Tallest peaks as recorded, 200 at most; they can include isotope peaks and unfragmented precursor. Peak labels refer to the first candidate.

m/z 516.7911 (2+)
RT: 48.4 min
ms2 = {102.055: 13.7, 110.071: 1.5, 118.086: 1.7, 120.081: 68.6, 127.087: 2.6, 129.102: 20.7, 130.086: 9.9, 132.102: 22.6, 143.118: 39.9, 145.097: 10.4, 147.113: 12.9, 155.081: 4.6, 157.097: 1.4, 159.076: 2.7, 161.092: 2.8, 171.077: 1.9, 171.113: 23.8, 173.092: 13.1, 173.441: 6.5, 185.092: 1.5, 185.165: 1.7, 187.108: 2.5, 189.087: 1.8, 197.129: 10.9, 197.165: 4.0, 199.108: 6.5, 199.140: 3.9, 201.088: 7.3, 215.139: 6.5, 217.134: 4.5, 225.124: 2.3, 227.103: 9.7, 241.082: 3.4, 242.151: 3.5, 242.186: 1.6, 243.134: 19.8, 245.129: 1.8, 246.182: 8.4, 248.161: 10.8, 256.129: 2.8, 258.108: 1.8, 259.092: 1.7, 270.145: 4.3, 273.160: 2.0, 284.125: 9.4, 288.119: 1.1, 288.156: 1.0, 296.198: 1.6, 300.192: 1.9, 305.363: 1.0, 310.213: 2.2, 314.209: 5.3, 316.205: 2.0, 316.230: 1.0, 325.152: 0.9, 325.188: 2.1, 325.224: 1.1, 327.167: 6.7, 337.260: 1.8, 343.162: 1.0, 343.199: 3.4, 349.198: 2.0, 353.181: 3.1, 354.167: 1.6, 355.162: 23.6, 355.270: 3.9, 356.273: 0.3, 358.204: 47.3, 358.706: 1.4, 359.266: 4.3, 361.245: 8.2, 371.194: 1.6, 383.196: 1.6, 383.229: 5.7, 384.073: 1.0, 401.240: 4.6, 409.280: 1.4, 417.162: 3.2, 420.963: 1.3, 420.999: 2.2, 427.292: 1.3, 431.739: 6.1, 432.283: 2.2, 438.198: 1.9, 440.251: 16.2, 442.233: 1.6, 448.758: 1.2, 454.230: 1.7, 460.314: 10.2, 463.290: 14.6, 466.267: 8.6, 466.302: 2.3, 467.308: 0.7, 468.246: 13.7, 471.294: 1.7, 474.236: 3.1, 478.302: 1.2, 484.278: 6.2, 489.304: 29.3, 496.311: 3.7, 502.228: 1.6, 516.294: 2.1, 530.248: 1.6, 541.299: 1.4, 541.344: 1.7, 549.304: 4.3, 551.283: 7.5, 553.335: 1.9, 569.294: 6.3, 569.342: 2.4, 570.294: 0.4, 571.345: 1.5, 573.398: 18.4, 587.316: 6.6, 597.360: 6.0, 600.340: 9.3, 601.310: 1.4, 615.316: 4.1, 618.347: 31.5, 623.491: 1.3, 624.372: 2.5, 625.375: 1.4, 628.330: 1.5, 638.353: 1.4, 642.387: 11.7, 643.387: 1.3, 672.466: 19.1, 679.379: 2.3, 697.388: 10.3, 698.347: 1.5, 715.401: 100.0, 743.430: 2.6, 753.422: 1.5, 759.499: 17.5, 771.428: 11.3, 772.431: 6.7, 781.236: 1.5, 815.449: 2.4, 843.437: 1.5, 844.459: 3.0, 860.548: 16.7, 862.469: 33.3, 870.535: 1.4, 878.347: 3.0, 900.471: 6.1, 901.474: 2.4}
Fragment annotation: imm(E) (102.055), imm(F) (120.081), y1-H2O (129.102), y1-NH3 (130.086), a2 (143.118), y1 (147.113), b2 (171.113), int. LT-H2O (197.129), int. PE-CO (199.108), int. LT (215.139), int. FP-CO (217.134), int. PE (227.103), int. GAL (242.151), int. FP (245.129), y2 (248.161), int. EGA (258.108), int. PEG (284.125), int. GALT (343.199), y7-H2O^2 (349.198), int. PEGA (355.162), y7^2 (358.204), y7^2 M+1 (358.706), y3 (361.245), int. EGAL (371.194), y8^2 (431.739), y4 (432.283), int. PEGAL (468.246), y5-H2O (471.294), y5 (489.304), int. PEGALT (569.294), int. PEGALT M+1 (570.294), y6-H2O (600.340), y6 (618.347), y7-H2O (697.388), y7 (715.401), y8-H2O (844.459), y8 (862.469)
Call: AVFPEGALTK [99%]
Modifications: none | Formula: C48H77N11O14 | Calculated mass: 1031.5651 Da | Precursor mass error: +2.4 ppm | Explained intensity: 56% | Backbone bonds with an ion: 8 of 9 | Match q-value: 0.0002 | Species: Homo sapiens

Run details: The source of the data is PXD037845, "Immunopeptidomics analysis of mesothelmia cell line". Sample source (organism): Homo sapiens. Peptides analyzed as is, no protease digest. Analysis was carried out on Orbitrap Fusion.